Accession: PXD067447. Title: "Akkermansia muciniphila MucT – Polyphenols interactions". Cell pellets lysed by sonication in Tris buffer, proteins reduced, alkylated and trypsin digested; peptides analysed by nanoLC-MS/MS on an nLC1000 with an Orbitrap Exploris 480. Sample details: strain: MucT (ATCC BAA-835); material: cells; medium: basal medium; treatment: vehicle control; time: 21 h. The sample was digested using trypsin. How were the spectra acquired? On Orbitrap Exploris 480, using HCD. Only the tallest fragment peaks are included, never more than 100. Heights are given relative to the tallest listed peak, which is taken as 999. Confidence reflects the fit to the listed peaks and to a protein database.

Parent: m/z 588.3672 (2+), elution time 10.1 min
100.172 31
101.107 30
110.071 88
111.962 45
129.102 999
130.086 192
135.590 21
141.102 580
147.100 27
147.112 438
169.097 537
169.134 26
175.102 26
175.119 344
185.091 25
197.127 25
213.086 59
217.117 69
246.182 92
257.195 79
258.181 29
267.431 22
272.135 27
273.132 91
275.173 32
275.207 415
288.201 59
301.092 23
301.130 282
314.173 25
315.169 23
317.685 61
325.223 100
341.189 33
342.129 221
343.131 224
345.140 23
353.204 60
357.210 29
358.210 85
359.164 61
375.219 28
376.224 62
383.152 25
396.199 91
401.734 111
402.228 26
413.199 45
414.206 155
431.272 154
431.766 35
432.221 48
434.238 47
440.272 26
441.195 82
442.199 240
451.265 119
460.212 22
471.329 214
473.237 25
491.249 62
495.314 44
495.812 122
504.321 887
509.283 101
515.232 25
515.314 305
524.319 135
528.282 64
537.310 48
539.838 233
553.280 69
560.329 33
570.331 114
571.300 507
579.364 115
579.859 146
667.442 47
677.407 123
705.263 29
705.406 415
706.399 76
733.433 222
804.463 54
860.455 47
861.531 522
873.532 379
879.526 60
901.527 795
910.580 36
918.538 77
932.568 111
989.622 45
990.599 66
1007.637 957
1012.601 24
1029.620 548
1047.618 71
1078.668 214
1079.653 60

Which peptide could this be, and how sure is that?
#1 PAPSRPVPVKK (99%)

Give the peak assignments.
101.107 is immonium K, 129.102 is y(1)-H2O, 130.086 is y(1)-NH3, 141.102 is a(2), 147.112 is y(1), 169.097 is b(2), 169.134 is internal-PV-CO, 185.091 is internal-PS, 197.127 is internal-PV, 257.195 is y(2)-H2O, 258.181 is y(2)-NH3, 275.207 is y(2), 325.223 is internal-PVK, 353.204 is b(7)^2, 401.734 is b(8)^2, 451.265 is b(9)^2, 471.329 is y(4), 495.314 is y(9)-H2O^2, 495.812 is y(9)-NH3^2, 504.321 is y(9)^2, 509.283 is b(5), 515.314 is b(10)^2, 539.838 is y(10)^2, 579.364 is parent-H2O^2, 579.859 is parent-NH3^2, 667.442 is y(6), 677.407 is a(7), 705.406 is b(7), 873.532 is a(9), 901.527 is b(9), 910.580 is y(8), 989.622 is y(9)-H2O, 990.599 is y(9)-NH3, 1007.637 is y(9), 1012.601 is b(10)-NH3, 1029.620 is b(10), 1078.668 is y(10)

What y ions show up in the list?
y1, y2, y4, y6, y8, y9 and y10.

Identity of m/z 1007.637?
At m/z 1007.637: y(9), corresponding to the last 9 residues (PSRPVPVKK), charge 1+.

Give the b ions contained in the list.
b2, b5, b7, b8, b9 and b10.